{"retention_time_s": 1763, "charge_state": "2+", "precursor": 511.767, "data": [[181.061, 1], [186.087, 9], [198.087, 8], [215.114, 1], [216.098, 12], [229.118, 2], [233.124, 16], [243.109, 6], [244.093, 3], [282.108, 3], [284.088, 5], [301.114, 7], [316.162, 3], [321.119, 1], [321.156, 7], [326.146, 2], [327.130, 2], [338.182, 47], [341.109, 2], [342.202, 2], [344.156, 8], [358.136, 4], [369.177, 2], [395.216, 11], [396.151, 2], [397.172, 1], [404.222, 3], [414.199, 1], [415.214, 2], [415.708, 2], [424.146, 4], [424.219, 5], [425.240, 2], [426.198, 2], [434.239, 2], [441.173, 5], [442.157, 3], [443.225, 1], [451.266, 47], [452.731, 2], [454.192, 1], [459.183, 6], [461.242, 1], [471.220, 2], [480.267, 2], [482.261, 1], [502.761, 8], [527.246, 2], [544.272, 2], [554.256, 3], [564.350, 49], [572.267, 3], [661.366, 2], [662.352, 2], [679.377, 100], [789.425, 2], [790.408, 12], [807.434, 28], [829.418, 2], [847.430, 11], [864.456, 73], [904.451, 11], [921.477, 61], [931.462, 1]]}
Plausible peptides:
1. TGGQDLIYR | 0.99
Modifications: none; Calculated monoisotopic mass: 1021.5193 Da; Cleavages seen: 7 of 8; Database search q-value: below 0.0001; From protein: Uncharacterized protein (CTHT_0034390, G0S669); Protein's organism: Chaetomium thermophilum; Observed mass: 1021.519 Da
Peak identities: {"y5": 679.377, "y7": 864.456, "y8": 921.477, "y4": 564.350, "y3": 451.266, "y2": 338.182, "y6": 807.434, "b3": 216.098, "y6-NH3": 790.408, "y6-H2O(2+)": 395.216, "y8-NH3": 904.451, "y7-NH3": 847.430, "internal GQ": 186.087, "b3-H2O": 198.087, "parent-H2O(2+)": 502.761, "b4": 344.156, "y2-NH3": 321.156, "internal GQD": 301.114, "b5": 459.183, "internal GGQ": 243.109, "y7-NH3(2+)": 424.219, "b5-H2O": 441.173, "internal GGQD": 358.136, "y6(2+)": 404.222, "internal QD": 244.093, "b5-NH3": 442.157, "b6-H2O": 554.256, "b6": 572.267, "a4": 316.162, "b4-NH3": 327.130, "y3-NH3": 434.239, "internal DL": 229.118, "y6-H2O": 789.425, "y8-NH3(2+)": 452.731, "y5-NH3": 662.352, "internal DLI": 342.202, "b4-H2O": 326.146, "a6": 544.272, "y5-H2O": 661.366, "internal GQDL": 414.199, "y8(2+)": 461.242}

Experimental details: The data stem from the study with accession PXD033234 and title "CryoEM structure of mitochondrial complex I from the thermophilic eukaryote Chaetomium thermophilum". Source organism: Thermochaetoides thermophila. Conditions of this sample: material: purified mitochondrial complex I. Cleaved with trypsin. The measurements used Orbitrap Fusion Lumos as the mass spectrometer and HCD for fragmentation.